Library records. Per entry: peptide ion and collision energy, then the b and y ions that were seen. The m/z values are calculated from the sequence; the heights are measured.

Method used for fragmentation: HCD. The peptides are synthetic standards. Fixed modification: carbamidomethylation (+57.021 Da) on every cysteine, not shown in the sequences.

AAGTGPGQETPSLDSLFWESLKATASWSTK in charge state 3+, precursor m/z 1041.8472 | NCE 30
143.0815=5 b(2);301.1506=13 b(4);335.1925=9 y(3)
358.1721=10 b(5);521.2719=10 y(4);590.3220=11 y(11)++
640.3049=9 b(8);679.3409=9 y(6);747.8830=16 y(13)++
769.3475=11 b(9);780.3887=13 y(7);821.4172=17 y(14)++
851.4258=27 y(8);870.3952=15 b(10);921.4753=18 y(16)++
978.9887=11 y(17)++;979.5208=27 y(9);1035.5308=12 y(18)++
1092.6047=12 y(10);1127.5731=100 y(20)++;1178.0970=43 y(21)++
1179.6368=24 y(11);1242.6183=41 y(22)++;1306.6476=18 y(23)++
1308.6794=17 y(12);1383.6847=32 y(25)++;1494.7587=13 y(13)
1841.9432=11 y(16)

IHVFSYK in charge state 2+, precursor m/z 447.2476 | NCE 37
147.1128=62 y(1);251.1503=100 b(2);310.1761=52 y(2)
322.1761=1 y(5)++;350.2187=31 b(3);390.7056=54 y(6)++
397.2082=54 y(3);497.2871=2 b(4);544.2766=56 y(4)
584.3191=2 b(5);643.3450=43 y(5);780.4039=7 y(6)

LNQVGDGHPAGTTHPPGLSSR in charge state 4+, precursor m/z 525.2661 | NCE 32
175.1190=3 y(1);228.1343=22 b(2);308.6743=12 y(6)++
349.1830=1 y(3);356.1928=14 b(3);357.2007=100 y(7)++
425.7301=5 y(8)++;426.5581=9 y(13)+++;455.2613=2 b(4)
472.2444=1 y(14)+++;476.2540=1 y(9)++;491.2515=8 y(15)+++
519.2885=6 y(5);529.5939=4 y(16)+++;548.6010=54 y(17)+++
555.2885=6 y(11)++;581.6238=25 y(18)+++;590.8071=7 y(12)++
612.9711=3 b(19)+++;616.3413=33 y(6);624.3100=2 y(19)+++
639.3335=72 y(13)++;662.3243=6 y(20)+++;684.3311=1 b(7)
707.8629=1 y(14)++;713.3940=54 y(7);736.3737=5 y(15)++
822.3979=19 y(17)++;850.4530=3 y(8);871.9321=6 y(18)++
951.5007=1 y(9);1180.6069=1 y(12);1277.6597=3 y(13)

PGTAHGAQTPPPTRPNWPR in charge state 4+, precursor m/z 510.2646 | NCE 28
155.0815=5 b(2);175.1190=6 y(1);232.6162=5 b(5)++
261.1270=7 b(6)++;296.6455=10 b(7)++;360.6748=31 b(8)++
374.2052=13 y(9)+++;406.5561=65 y(10)+++;411.1987=18 b(9)++
413.2275=9 y(6)++;440.2387=4 y(11)+++;459.7250=7 b(10)++
464.2252=8 b(5);508.2514=12 b(11)++;512.2778=38 y(8)++
560.8041=80 y(9)++;571.2974=5 y(15)+++;572.2939=4 y(4)
592.2838=7 b(7);609.3306=100 y(10)++;628.6589=5 y(17)+++
647.6661=17 y(18)+++;659.8544=21 y(11)++;720.3423=10 b(8)
723.8837=3 y(12)++;787.9130=3 y(14)++;821.3900=12 b(9)

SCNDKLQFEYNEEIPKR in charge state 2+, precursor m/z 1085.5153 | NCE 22
175.1190=28 y(1);400.2667=100 y(3);477.1398=14 b(4)
513.3508=21 y(4);605.2348=14 b(5);642.3933=15 y(5)
718.3188=41 b(6);846.3774=14 b(7);847.4490=79 y(13)++
885.4789=10 y(7);904.9625=11 y(14)++;961.9839=12 y(15)++
993.4459=19 b(8);1048.5422=28 y(8);1177.5848=22 y(9)
1324.6532=35 y(10);1452.7118=32 y(11);1528.6373=11 b(12)
1565.7958=19 y(12);1657.6799=13 b(13);1770.7639=58 b(14)
1995.9116=29 b(16)

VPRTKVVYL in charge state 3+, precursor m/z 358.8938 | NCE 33
132.1019=77 y(1);197.1284=3 b(2);291.6897=16 b(5)++
295.1652=39 y(2);341.2239=37 b(6)++;353.2296=7 b(3)
390.7581=6 b(7)++;488.3029=8 y(8)++;582.3722=75 b(5)
681.4406=100 b(6);780.5090=9 b(7)

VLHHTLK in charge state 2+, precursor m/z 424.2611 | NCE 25
147.1128=55 y(1);213.1598=10 b(2);318.1848=100 y(5)++
350.2187=9 b(3);361.2445=9 y(3);374.7269=46 y(6)++
498.3035=14 y(4);588.3253=13 b(5);635.3624=86 y(5)
701.4093=8 b(6);748.4464=11 y(6)

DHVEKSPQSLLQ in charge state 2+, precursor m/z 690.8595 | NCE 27
147.0764=58 y(1);253.0931=80 b(2);260.1605=66 y(2)
352.1616=43 b(3);373.2445=4 y(3);460.2766=5 y(4)
461.2249=7 b(8)++;481.2041=20 b(4);504.7409=11 b(9)++
561.2829=82 b(10)++;617.8250=100 b(11)++;633.3461=13 y(11)++
685.3879=17 y(6);696.3311=19 b(6);772.4199=9 y(7)
793.3839=1 b(7);900.5149=10 y(8);921.4424=12 b(8)
1008.4745=7 b(9);1029.5575=23 y(9);1121.5586=29 b(10)
1128.6259=24 y(10);1234.6426=19 b(11)

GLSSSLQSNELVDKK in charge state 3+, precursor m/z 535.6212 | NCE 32
147.1128=61 y(1);171.1128=50 b(2);258.1448=17 b(3)
275.2078=50 y(2);390.2347=19 y(3);489.3031=11 y(4)
587.3273=17 y(10)++;630.8433=28 y(11)++;673.3515=14 b(7)
674.3594=38 y(12)++;717.8754=100 y(13)++;845.4727=15 y(7)
932.5048=44 y(8);1060.5634=22 y(9)

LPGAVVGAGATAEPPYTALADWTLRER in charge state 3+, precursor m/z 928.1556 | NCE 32
175.1190=36 y(1);211.1441=39 b(2);268.1656=22 b(3)
339.2027=43 b(4);430.7405=25 y(6)++;438.2711=42 b(5)
537.3395=20 b(6);580.3146=4 y(9)++;665.3981=6 b(8)
844.9414=85 y(14)++;860.4737=32 y(6);909.4626=14 y(15)++
944.9813=13 y(16)++;995.5051=28 y(17)++;1031.0237=11 y(18)++
1059.5343=42 y(19)++;1094.5841=9 b(13);1095.0529=26 y(20)++
1123.5636=100 y(21)++;1173.0979=67 y(22)++;1222.6321=25 y(23)++
1286.6614=25 y(25)++;1688.8755=5 y(14)

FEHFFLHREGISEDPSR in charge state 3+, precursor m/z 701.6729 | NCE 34
175.1190=19 y(1);359.2037=100 y(3);414.1772=23 b(3)
474.2307=5 y(4);561.2456=7 b(4);573.2809=3 y(10)++
641.8104=10 y(11)++;650.8147=3 b(10)++;690.3053=5 y(6)
698.3524=10 y(12)++;708.3140=4 b(5);750.8727=2 b(12)++
771.8866=31 y(13)++;845.4208=38 y(14)++;860.4108=3 y(8)
872.9075=3 b(14)++;913.9503=5 y(15)++;978.4716=3 y(16)++
989.4534=5 y(9);1114.5581=2 b(8)